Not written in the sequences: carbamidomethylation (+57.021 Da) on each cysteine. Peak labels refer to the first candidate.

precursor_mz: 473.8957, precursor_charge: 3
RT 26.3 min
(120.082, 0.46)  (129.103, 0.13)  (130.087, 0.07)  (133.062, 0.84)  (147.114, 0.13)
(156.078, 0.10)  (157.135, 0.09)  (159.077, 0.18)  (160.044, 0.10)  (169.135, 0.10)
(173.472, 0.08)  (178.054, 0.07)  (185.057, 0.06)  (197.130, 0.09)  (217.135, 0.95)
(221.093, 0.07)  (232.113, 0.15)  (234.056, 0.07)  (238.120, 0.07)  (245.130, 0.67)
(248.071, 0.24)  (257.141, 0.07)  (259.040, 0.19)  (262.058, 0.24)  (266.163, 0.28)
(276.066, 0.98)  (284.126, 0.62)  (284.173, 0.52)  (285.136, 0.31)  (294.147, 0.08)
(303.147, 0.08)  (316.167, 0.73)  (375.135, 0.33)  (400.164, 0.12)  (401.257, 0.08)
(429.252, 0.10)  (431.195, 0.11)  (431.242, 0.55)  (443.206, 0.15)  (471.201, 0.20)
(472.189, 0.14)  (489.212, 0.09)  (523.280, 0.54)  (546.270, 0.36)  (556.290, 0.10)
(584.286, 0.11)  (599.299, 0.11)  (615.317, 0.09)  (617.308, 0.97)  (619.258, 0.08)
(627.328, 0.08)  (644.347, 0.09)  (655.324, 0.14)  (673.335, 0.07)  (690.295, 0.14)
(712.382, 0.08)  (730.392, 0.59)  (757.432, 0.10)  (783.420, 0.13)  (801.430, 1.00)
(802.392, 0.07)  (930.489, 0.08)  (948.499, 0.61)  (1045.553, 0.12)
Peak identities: {"147.114": "y1+", "284.173": "y2+", "431.242": "y3+", "546.270": "y4+", "617.308": "y5+", "730.392": "y6+", "801.430": "y7+", "948.499": "y8+", "1045.553": "y9+", "523.280": "y9++", "276.066": "b2+", "375.135": "b3+", "472.189": "b4+", "619.258": "b5+", "690.295": "b6+", "129.103": "y1-H2O+", "130.087": "y1-NH3+", "266.163": "y2-H2O+", "599.299": "y5-H2O+", "712.382": "y6-H2O+", "783.420": "y7-H2O+", "930.489": "y8-H2O+", "248.071": "a2+", "169.135": "internal VP-CO", "197.130": "internal VP", "217.135": "internal PF-CO", "245.130": "internal PF", "257.141": "internal FH-CO", "285.136": "internal FH", "316.167": "internal PFA", "400.164": "internal DFH", "429.252": "internal PFAL", "471.201": "internal ADFH", "615.317": "internal PFALAD", "120.082": "imm. F"}
Best hit: DCVPFALADFHK
Confidence: near certain
Modified residues: only the fixed ones | Chemical formula: C65H94N16O18S | Monoisotopic mass: 1418.6653 Da | Precursor error: -0.0 ppm | Bonds covered: 10 of 11 | Protein match: 4Fe-4S ferredoxin (KsCSTR_40350, Q1Q7P0) | Location: 57-68 | Species: Kuenenia stuttgartiensis | Measured neutral mass: 1418.665 Da | Peptide ends: one end was not made by the enzyme | Residues the ladder does not order: D1-C2

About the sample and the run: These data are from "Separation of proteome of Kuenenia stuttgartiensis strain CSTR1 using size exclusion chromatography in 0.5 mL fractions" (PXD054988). Organism of origin: Candidatus Kuenenia stuttgartensis. Experimental condition: run type: fraction series; strain: CSTR1; material: cell extract; extract: size exclusion fraction F18 (0.5 mL); fraction: F18. Proteins were subjected to digestion with trypsin. Which instrument and fragmentation? Orbitrap Fusion and HCD.